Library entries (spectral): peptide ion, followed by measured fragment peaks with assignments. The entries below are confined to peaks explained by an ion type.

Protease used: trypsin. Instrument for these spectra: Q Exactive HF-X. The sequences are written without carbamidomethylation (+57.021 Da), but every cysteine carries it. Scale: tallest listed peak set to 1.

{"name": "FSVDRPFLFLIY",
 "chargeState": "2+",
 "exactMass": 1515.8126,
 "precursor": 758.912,
 "mz": [120.08, 136.08, 159.11, 182.08, 187.11, 199.18, 207.11, 227.18, 233.16, 235.11, 245.13, 261.16, 295.17, 458.23, 481.76, 546.29, 555.29, 605.30, 611.84, 849.42, 934.51, 962.51, 1081.58, 1109.58, 1194.67, 1222.66],
 "I": [1.00, 0.21, 0.08, 0.13, 0.09, 0.17, 0.08, 0.10, 0.11, 0.05, 0.07, 0.13, 0.18, 0.04, 0.09, 0.04, 0.12, 0.11, 0.04, 0.06, 0.08, 0.47, 0.23, 0.78, 0.49, 0.63],
 "ion": ["immonium F", "immonium Y", "int. SV-CO", "y1", "int. SV", "int. LI-CO", "a2", "int. LI", "int. FL-CO", "b2", "int. PF", "int. FL", "y2", "int. SVDR", "b8²⁺", "b9-H2O²⁺", "b9²⁺", "b5", "b10²⁺", "b7", "a8", "b8", "a9", "b9", "a10", "b10"]}
ID confidence: high

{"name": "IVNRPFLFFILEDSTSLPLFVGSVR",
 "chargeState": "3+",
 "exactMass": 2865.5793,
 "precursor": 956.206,
 "mz": [102.06, 120.08, 173.13, 175.12, 183.15, 185.16, 199.18, 201.12, 211.14, 215.14, 227.18, 233.16, 243.13, 261.16, 358.16, 358.21, 418.24, 437.76, 483.30, 494.29, 517.31, 567.83, 624.37, 664.38, 777.46, 840.51, 874.51, 1074.63, 1106.65, 1134.65, 1175.68, 1219.74, 1247.73, 1262.71, 1360.82, 1377.74, 1489.85, 1506.78, 1604.88, 1605.88],
 "I": [0.03, 0.30, 0.03, 0.07, 0.07, 0.03, 0.03, 0.03, 0.08, 0.04, 0.03, 0.03, 0.05, 0.04, 0.06, 0.05, 0.13, 0.05, 0.05, 0.05, 0.07, 0.16, 0.09, 0.11, 0.03, 0.07, 1.00, 0.24, 0.03, 0.28, 0.09, 0.07, 0.24, 0.08, 0.08, 0.07, 0.03, 0.06, 0.03, 0.03],
 "ion": ["immonium E", "immonium F", "int. SL-CO", "y1", "int. LP-CO", "a2", "int. IL-CO", "int. SL", "int. LP", "int. LE-CO", "int. IL", "int. FL-CO", "int. LE", "int. FL", "int. LED", "int. PFL", "y4", "y8²⁺", "b4", "b8²⁺", "y5", "b9²⁺", "b10²⁺", "y6", "y7", "b7", "y8", "y10", "a9", "b9", "y11", "a10", "b10", "y12", "b11", "y13", "b12", "y14", "b13", "b13+i"]}
ID confidence: high

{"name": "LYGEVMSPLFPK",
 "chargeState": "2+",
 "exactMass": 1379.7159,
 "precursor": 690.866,
 "mz": [102.06, 104.05, 120.08, 129.10, 130.09, 136.08, 147.11, 244.16, 249.16, 277.15, 286.14, 350.13, 391.23, 601.37, 688.41, 819.44, 918.52, 1104.58],
 "I": [0.10, 0.13, 0.58, 0.54, 0.15, 1.00, 0.20, 0.23, 0.37, 0.11, 0.06, 0.07, 0.07, 0.10, 0.08, 0.10, 0.08, 0.19],
 "ion": ["immonium E", "immonium M", "immonium F", "y1-H2O", "y1-NH3", "immonium Y", "y1", "y2", "a2", "b2", "int. GEV", "int. YGE", "y3", "y5", "y6", "y7", "y8", "y10"]}
ID confidence: high

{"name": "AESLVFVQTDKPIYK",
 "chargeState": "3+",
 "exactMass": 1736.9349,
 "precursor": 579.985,
 "mz": [101.07, 102.06, 120.08, 129.10, 130.09, 136.08, 147.11, 173.09, 173.13, 185.16, 201.09, 201.12, 211.14, 213.16, 219.15, 228.13, 247.14, 270.11, 288.12, 300.19, 310.18, 375.20, 383.19, 447.26, 487.77, 488.26, 520.31, 546.31, 619.84, 648.41, 669.38, 763.44, 864.48, 974.52, 975.52, 992.54, 1091.61, 1238.68],
 "I": [0.13, 0.44, 0.45, 0.49, 0.17, 0.23, 0.26, 1.00, 0.39, 0.11, 0.60, 0.48, 0.07, 0.08, 0.41, 0.09, 0.33, 0.19, 0.16, 0.28, 0.24, 0.06, 0.06, 0.08, 0.07, 0.12, 0.38, 0.11, 0.17, 0.22, 0.09, 0.09, 0.28, 0.09, 0.21, 0.24, 0.20, 0.17],
 "ion": ["immonium Q", "immonium E", "immonium F", "y1-H2O", "y1-NH3", "immonium Y", "y1", "a2", "int. SL-CO", "int. LV-CO", "b2", "int. SL", "int. PI", "int. LV", "int. VF-CO", "int. VQ", "int. VF", "b3-H2O", "b3", "int. SLV", "y2", "int. FVQ", "b4-H2O", "int. SLVF", "y8-H2O²⁺", "y8-NH3²⁺", "y4", "y9²⁺", "y10²⁺", "y5", "y11²⁺", "y6", "y7", "y8-H2O", "b9", "y8", "y9", "y10"]}
ID confidence: high

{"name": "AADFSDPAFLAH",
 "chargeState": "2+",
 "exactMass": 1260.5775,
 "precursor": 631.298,
 "mz": [110.07, 115.09, 120.08, 141.10, 143.08, 156.08, 169.10, 185.09, 187.07, 209.10, 213.09, 227.11, 235.11, 258.11, 263.10, 284.12, 316.17, 328.18, 332.12, 340.20, 350.13, 429.25, 431.19, 487.27, 500.29, 655.36, 770.38, 857.41, 1004.48, 1119.51],
 "I": [0.61, 0.47, 1.00, 0.07, 0.57, 0.51, 0.14, 0.07, 0.07, 0.05, 0.08, 0.36, 0.59, 0.74, 0.16, 0.06, 0.25, 0.05, 0.11, 0.19, 0.08, 0.15, 0.06, 0.12, 0.19, 0.65, 0.11, 0.20, 0.05, 0.07],
 "ion": ["immonium H", "a2", "immonium F", "int. PA-CO", "b2", "y1", "int. PA", "int. DP-CO", "int. AD", "y2-H2O", "int. DP", "y2", "int. FS", "b3", "int. DF", "int. DPA", "int. PAF", "y6²⁺", "int. DFS-H2O", "y3", "int. DFS", "int. PAFL", "int. DPAF", "y4", "int. PAFLA", "y6", "y7", "y8", "y9", "y10"]}
ID confidence: high